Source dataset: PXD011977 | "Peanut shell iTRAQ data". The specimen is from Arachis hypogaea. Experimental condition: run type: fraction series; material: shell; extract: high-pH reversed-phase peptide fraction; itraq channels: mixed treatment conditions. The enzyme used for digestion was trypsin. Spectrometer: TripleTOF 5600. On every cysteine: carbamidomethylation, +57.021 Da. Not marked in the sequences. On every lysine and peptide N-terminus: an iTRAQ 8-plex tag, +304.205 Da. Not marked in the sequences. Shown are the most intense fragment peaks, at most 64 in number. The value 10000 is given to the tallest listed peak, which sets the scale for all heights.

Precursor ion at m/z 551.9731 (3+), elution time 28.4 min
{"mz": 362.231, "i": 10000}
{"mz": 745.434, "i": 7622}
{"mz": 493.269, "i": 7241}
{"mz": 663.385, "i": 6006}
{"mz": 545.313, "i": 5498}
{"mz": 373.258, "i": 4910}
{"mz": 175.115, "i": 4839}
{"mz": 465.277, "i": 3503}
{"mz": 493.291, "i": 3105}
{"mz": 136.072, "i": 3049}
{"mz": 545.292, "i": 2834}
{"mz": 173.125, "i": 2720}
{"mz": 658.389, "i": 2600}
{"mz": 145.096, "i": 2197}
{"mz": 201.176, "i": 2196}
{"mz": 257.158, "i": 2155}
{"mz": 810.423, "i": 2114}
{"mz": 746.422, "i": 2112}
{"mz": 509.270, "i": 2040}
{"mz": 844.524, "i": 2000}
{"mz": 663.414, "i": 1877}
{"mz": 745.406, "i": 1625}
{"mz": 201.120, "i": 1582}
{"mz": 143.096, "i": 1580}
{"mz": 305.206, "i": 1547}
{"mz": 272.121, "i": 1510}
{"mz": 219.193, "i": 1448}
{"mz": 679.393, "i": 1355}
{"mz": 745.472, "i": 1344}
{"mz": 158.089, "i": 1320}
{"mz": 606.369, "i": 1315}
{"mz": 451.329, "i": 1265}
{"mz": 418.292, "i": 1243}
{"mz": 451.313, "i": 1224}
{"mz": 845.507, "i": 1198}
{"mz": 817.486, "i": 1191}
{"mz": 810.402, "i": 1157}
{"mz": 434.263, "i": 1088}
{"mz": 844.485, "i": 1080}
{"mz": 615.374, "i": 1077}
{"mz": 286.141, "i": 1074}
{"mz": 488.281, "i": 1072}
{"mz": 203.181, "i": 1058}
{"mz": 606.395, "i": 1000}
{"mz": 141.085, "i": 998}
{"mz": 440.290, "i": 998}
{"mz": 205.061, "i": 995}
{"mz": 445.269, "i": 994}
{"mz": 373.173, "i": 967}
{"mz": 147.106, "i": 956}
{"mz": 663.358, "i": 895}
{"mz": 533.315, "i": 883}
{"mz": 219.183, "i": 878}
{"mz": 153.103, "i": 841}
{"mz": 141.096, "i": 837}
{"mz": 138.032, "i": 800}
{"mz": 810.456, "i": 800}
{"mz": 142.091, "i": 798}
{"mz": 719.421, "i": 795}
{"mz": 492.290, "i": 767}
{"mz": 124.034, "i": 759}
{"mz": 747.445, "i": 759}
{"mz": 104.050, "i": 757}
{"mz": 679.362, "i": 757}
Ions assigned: imm(M) at 104.050, y1-NH3 at 158.089, y1 at 175.115, y2-NH3 at 257.158, IGD internal at 286.141, b1 at 362.231, SIGD internal at 373.173, y3 at 373.258, a2 at 465.277, y4 at 488.281, b2 at 493.269, y5 at 545.313, b3 at 606.369, y6 at 658.389, b4 at 663.385, y7 at 745.434, b5-CH4SO at 746.422, b5 at 810.423, y8 at 844.485
ID: GMIGM[Oxidation]VSIGDVVR (99%)
PTMs: oxidation on M5 | Formula: C63[13C]7H124N19[15N]O21S2 | Calculated monoisotopic mass: 1652.8897 Da | Matched intensity: 52% | Backbone bonds with an ion: 11 of 12 | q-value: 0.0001 | Measured neutral mass: 1652.897 Da | Order taken from the database: none